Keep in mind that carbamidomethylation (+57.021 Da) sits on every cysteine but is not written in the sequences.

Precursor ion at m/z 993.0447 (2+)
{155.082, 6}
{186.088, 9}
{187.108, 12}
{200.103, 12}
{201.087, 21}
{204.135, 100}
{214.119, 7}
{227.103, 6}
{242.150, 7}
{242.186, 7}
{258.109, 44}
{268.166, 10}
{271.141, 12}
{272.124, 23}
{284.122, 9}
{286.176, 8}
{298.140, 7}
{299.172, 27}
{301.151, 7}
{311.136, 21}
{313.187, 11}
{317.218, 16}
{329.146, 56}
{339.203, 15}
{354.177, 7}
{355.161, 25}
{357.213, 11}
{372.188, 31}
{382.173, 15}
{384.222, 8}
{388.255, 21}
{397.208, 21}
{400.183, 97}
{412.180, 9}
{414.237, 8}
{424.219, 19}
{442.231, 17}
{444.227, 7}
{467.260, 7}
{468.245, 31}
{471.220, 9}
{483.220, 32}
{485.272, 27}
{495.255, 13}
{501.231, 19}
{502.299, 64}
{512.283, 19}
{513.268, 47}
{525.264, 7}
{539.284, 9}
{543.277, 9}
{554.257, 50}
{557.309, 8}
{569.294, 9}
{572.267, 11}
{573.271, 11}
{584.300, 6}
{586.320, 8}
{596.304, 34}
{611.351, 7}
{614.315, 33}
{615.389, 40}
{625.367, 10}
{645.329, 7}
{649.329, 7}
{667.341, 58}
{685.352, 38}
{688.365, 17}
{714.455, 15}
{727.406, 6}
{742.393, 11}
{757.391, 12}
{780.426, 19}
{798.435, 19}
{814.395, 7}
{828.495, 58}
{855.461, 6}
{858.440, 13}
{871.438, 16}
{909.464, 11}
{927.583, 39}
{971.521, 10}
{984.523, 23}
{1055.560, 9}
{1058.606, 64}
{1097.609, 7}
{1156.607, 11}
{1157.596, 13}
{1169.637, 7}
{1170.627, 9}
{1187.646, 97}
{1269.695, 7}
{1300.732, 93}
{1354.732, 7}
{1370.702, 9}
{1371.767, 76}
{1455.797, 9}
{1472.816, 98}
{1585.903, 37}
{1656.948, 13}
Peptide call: GAEAALTALEMVNVINAIKG
Est. probability: 99%
Other candidates: none found
Elemental formula: C86H149N23O28S
Mass error: +4.3 ppm
Matched intensity: 72%
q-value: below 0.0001
Source protein: 6,7-dimethyl-8-ribityllumazine synthase (ribH, Q7N0I9)
Order taken from the database: G1-E3, M11-V12, K19-G20
Peaks accounted for: int. NA = 186.088, y2-NH3 = 187.108, int. AE = 201.087, y2 = 204.135, int. VN = 214.119, int. IK = 242.186, b3 = 258.109, int. ALT-H2O = 268.166, int. AEA = 272.124, int. ALT = 286.176, int. INA = 299.172, a4 = 301.151, b4-H2O = 311.136, int. VNV = 313.187, y3 = 317.218, b4 = 329.146, int. AALT = 357.213, a5 = 372.188, b5-H2O = 382.173, y4 = 388.255, b5 = 400.183, int. MVNV = 444.227, y5-NH3 = 485.272, b6-H2O = 495.255, y5 = 502.299, b6 = 513.268, a7 = 586.320, b7-H2O = 596.304, b7 = 614.315, y6 = 615.389, b8-H2O = 667.341, b8 = 685.352, y7 = 714.455, b9-H2O = 780.426, b9 = 798.435, y8 = 828.495, b10-H2O = 909.464, precursor-NH3²⁺ = 984.523, y10 = 1058.606, b12 = 1157.596, y11-H2O = 1169.637, y11-NH3 = 1170.627, y11 = 1187.646, y12 = 1300.732, y13-NH3 = 1354.732, b14 = 1370.702, y13 = 1371.767, y14-NH3 = 1455.797, y14 = 1472.816, y15 = 1585.903, y16 = 1656.948

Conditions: The sample originates from Photorhabdus laumondii. The digesting enzyme was trypsin. The experiment used Q Exactive as its mass spectrometer.